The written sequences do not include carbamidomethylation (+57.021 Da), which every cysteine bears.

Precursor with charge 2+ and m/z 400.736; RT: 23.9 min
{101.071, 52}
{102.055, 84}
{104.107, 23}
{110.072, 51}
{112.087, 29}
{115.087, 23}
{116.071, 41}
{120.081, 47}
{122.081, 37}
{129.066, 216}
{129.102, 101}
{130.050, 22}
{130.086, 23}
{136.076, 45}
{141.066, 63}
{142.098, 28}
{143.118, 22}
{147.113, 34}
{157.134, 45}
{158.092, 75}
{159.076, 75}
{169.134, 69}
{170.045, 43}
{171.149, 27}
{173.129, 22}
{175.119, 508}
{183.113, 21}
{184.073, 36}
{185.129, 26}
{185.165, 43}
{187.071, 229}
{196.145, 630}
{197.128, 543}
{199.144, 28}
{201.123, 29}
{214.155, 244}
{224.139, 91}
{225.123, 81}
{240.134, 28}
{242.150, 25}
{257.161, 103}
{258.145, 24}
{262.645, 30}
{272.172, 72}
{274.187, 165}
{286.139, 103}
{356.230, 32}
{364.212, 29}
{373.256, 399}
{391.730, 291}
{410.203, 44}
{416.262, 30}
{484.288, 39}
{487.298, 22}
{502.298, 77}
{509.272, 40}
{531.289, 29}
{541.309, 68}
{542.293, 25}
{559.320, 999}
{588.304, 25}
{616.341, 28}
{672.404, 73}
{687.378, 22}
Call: QIGEVVR, probability 0.99
Mods: none; Elemental formula: C34H61N11O11; Share of listed intensity explained: 60%; Bonds covered: 6 of 6; Order not shown by the fragments: none
Labelled peaks:
{101.071, 52} "a1+"
{102.055, 84} "immonium E"
{104.107, 23} "?"
{110.072, 51} "?"
{112.087, 29} "immonium R-NH3"
{115.087, 23} "?"
{116.071, 41} "?"
{120.081, 47} "?"
{122.081, 37} "?"
{129.066, 216} "?"
{129.102, 101} "?"
{130.050, 22} "?"
{130.086, 23} "?"
{136.076, 45} "?"
{141.066, 63} "?"
{142.098, 28} "?"
{143.118, 22} "?"
{147.113, 34} "?"
{157.134, 45} "?"
{158.092, 75} "y1-NH3+"
{159.076, 75} "internal-GE-CO"
{169.134, 69} "?"
{170.045, 43} "?"
{171.149, 27} "internal-VV-CO"
{173.129, 22} "?"
{175.119, 508} "y1+"
{183.113, 21} "?"
{184.073, 36} "?"
{185.129, 26} "?"
{185.165, 43} "?"
{187.071, 229} "internal-GE"
{196.145, 630} "?"
{197.128, 543} "?"
{199.144, 28} "internal-VV"
{201.123, 29} "?"
{214.155, 244} "a2+"
{224.139, 91} "b2-H2O+"
{225.123, 81} "b2-NH3+"
{240.134, 28} "?"
{242.150, 25} "b2+"
{257.161, 103} "y2-NH3+"
{258.145, 24} "?"
{262.645, 30} "?"
{272.172, 72} "?"
{274.187, 165} "y2+"
{286.139, 103} "internal-GEV"
{356.230, 32} "y3-NH3+"
{364.212, 29} "?"
{373.256, 399} "y3+"
{391.730, 291} "parent-H2O++"
{410.203, 44} "b4-H2O+"
{416.262, 30} "?"
{484.288, 39} "y4-H2O+"
{487.298, 22} "?"
{502.298, 77} "y4+"
{509.272, 40} "b5-H2O+"
{531.289, 29} "?"
{541.309, 68} "y5-H2O+"
{542.293, 25} "y5-NH3+"
{559.320, 999} "y5+"
{588.304, 25} "?"
{616.341, 28} "?"
{672.404, 73} "y6+"
{687.378, 22} "?"

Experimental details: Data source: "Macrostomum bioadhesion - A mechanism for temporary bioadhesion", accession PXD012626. The biological source of the sample is Macrostomum lignano. Sample conditions: strain: DV1. The protease used was trypsin. Instrument: Q Exactive; fragmentation: HCD.